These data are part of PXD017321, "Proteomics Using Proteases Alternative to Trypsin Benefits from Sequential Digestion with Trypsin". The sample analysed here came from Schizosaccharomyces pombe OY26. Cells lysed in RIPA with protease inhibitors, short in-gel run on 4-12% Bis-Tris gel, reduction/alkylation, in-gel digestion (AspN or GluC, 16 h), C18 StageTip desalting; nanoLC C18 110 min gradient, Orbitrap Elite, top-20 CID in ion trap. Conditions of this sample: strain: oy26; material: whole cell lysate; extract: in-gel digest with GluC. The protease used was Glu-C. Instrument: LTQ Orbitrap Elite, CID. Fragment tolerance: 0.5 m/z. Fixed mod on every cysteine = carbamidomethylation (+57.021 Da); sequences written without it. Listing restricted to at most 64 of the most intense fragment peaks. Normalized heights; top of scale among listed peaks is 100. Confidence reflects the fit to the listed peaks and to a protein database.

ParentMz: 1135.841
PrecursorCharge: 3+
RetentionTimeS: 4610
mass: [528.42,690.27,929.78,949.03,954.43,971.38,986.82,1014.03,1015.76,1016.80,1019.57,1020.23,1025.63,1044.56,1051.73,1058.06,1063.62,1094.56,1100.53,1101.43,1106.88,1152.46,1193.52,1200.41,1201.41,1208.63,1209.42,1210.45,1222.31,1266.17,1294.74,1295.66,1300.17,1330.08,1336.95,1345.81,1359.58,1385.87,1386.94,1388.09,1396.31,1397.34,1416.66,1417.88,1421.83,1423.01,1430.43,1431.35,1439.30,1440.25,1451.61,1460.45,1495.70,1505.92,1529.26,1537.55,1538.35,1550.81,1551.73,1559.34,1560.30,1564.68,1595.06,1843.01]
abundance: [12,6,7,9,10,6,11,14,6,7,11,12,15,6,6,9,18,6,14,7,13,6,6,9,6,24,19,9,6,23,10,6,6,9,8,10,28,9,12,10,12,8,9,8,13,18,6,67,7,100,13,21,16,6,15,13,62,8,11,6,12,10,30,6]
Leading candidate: CQQASDGQLCYKCNQPGHIAVNCTSPVIEA
Conf.: 0.90
Monoisotopic mass: 3404.5006 Da; Explained intensity: 15%; Cleavages seen: 9 of 29; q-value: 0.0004; From protein: Cellular nucleic acid-binding protein homolog (byr3, P36627); Species: Schizosaccharomyces pombe; Order not fixed by the main ion series: C1-Q2, Q3-D6, Q8-Q15, P16-V21, N22-C23, P26-V27, I28-A30
Labelled peaks: 528.42 y5; 690.27 b6; 971.38 b9-NH3; 1025.63 b27(3+); 1058.06 b18-H2O(2+); 1208.63 b21(2+); 1330.08 y23(2+); 1345.81 b23(2+); 1396.31 b24(2+); 1537.55 b27(2+); 1559.34 y28(2+); 1564.68 y15